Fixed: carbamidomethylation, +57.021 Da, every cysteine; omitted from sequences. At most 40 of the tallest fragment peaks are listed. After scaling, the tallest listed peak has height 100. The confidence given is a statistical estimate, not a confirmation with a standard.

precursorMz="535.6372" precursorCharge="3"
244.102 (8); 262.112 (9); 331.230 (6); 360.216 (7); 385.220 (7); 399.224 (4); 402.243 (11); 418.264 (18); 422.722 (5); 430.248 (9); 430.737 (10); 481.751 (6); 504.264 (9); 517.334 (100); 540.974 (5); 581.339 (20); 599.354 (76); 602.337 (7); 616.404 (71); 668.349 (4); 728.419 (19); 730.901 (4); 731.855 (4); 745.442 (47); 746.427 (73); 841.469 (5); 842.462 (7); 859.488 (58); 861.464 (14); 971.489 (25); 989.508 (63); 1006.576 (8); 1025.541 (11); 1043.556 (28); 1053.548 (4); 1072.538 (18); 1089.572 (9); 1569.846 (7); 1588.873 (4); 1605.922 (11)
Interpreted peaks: 331.230 (y3 +ALK), 418.264 (y4 +S), 517.334 (y5 +V), 616.404 (y6 +V), 745.442 (y7 +E), 859.488 (y8 +N), 430.248 (y8^2+), 1006.576 (y9 +F), 668.349 (y11^2+ +DK(+86.04)), 385.220 (b3 +RLD), 599.354 (b4 +K(+86.04)), 746.427 (b5 +F), 430.737 (b6^2+ +N), 989.508 (b7 +E), 841.469 (y8-H2O), 602.337 (y10-NH3^2+), 581.339 (b4-H2O), 728.419 (b5-H2O), 842.462 (b6-H2O), 971.489 (b7-H2O)
Candidates:
1. RLDK(+86.04)FNEVVSALK | 0.90
Chemical formula: C72H121N19O22
Calculated mass: 1603.8934 Da
Share of listed intensity explained: 78%
Protein: Unconventional myosin-VI (Myo6, Q64331)
Location: 849-861
Neutral mass: 1603.890 Da
Order not shown by the fragments: R1-L2, A11-K13

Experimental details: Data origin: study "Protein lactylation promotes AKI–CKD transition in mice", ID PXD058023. Sample organism: Mus musculus. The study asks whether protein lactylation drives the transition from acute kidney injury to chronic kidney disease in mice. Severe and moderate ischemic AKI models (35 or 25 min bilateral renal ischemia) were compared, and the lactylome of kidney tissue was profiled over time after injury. Recorded for this sample: material: kidney. Protease for the digest: trypsin. Instrument: timsTOF Pro. The software merged each recognised isotope cluster into one peak at charge 1.